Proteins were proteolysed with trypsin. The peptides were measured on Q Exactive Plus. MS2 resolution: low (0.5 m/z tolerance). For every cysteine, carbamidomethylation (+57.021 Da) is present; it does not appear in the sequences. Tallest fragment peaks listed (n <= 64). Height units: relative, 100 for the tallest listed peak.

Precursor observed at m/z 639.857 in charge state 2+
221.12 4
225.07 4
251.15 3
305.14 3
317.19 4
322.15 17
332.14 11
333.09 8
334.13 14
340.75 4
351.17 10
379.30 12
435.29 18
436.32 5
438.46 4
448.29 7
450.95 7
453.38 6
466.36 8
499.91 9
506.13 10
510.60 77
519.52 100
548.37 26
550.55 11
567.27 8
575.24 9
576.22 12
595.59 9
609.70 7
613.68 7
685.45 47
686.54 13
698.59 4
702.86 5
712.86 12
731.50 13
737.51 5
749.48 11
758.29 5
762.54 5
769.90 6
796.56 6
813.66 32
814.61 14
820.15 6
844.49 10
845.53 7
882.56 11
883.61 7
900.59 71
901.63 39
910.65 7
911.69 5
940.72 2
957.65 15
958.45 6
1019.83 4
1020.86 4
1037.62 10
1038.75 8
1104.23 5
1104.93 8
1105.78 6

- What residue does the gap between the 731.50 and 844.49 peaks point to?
  Gap 112.99: leucine or isoleucine (L/I), residue mass 113.08.

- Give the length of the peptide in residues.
  11 residues long.

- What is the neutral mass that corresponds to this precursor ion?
  1277.699 Da, the result of (m/z minus 1.00728) times 2.

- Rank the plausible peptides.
  #1 AGIHSQHLLFR (confidence 0.99)

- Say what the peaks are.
  305.14  y(2)-NH3
322.15  y(2)
351.17  a(4)
379.30  b(4)
435.29  y(3)
436.32  y(3) isotope
448.29  b(5)-H2O
450.95  y(7)++
466.36  b(5)
519.52  y(8)++
548.37  y(4)
576.22  y(9)++ or b(6)-H2O
595.59  y(10)-H2O++
685.45  y(5)
686.54  y(5) isotope
731.50  b(7)
796.56  y(6)-NH3
813.66  y(6)
814.61  y(6) isotope
844.49  b(8)
845.53  b(8) isotope
882.56  y(7)-H2O
900.59  y(7)
901.63  y(7) isotope
957.65  b(9)
1037.62  y(8)
1038.75  y(8) isotope